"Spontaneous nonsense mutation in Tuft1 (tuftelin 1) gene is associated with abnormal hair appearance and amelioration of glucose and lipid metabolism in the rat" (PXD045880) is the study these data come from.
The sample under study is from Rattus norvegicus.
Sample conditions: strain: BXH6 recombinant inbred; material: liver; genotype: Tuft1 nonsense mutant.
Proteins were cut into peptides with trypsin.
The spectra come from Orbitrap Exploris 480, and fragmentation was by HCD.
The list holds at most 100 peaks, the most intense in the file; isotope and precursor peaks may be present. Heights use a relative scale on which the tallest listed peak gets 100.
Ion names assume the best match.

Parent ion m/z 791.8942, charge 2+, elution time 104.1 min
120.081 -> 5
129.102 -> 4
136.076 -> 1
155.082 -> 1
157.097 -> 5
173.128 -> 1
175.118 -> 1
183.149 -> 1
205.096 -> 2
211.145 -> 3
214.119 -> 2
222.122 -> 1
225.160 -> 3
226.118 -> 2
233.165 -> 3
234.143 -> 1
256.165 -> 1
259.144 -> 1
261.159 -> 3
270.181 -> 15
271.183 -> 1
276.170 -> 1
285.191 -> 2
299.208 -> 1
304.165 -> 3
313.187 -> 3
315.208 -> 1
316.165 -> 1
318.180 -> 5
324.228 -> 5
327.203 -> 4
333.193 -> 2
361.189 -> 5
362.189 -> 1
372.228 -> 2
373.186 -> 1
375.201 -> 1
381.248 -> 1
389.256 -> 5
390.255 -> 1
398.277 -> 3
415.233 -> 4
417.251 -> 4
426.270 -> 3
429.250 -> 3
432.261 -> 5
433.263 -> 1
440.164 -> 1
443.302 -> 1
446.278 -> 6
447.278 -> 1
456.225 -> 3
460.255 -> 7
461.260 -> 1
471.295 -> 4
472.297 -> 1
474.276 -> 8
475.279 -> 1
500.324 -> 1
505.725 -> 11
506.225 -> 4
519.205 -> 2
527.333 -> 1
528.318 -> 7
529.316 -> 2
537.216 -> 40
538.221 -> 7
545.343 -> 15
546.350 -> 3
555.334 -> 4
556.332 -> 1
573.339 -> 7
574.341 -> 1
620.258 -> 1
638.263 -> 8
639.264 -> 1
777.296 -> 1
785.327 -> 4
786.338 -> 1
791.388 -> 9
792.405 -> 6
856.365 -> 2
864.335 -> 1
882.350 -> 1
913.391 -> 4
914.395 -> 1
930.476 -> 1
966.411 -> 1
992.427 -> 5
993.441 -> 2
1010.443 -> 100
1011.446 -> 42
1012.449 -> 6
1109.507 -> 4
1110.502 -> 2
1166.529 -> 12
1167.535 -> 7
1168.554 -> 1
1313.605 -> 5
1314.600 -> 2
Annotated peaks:
mz,ion
234.143,y2 +SK
440.164,y4 +GC[Methylthio]
537.216,y5 +P
638.263,y6 +T
785.327,y7 +F
856.365,y8 +A
913.391,y9 +G
1010.443,y10 +P
505.725,y10++
1109.507,y11 +V
1166.529,y12 +G
1313.605,y13 +F
157.097,b2 +GV
270.181,b3 +L
417.251,b4 +F
474.276,b5 +G
573.339,b6 +V
519.205,y5-H2O
620.258,y6-H2O
992.427,y10-H2O
555.334,b6-H2O
129.102,a2
389.256,a4
446.278,a5
545.343,a6
155.082,internal PG
205.096,internal FG
226.118,internal PGA
233.165,internal LF-CO
261.159,internal LF
304.165,internal FGV
318.180,internal LFG
373.186,internal PGAF
120.081,imm(F)
271.183,b3 isotope
390.255,a4 isotope
447.278,a5 isotope
475.279,b5 isotope
506.225,y10++ isotope
538.221,y5 isotope
546.350,a6 isotope
574.341,b6 isotope
639.264,y6 isotope
914.395,y9 isotope
1011.446,y10 isotope
1012.449,y10 2nd isotope
1110.502,y11 isotope
1167.535,y12 isotope
1314.600,y13 isotope
Peptide: GVLFGVPGAFTPGC[Methylthio]SK
Chance of being right: 99%
Alternative assignments: none
Mods: methylthio (MMTS) blocking on C14 | Molecular formula: C72H111N17O19S2 | Theoretical neutral mass: 1581.7684 Da | Error: +3.5 ppm | Share of listed intensity explained: 76% | Protein: Peroxiredoxin-5, mitochondrial (Prdx5, Q9R063) | Protein's organism: Rattus norvegicus | Stretches of unproven order: G1-V2, G13-C14, S15-K16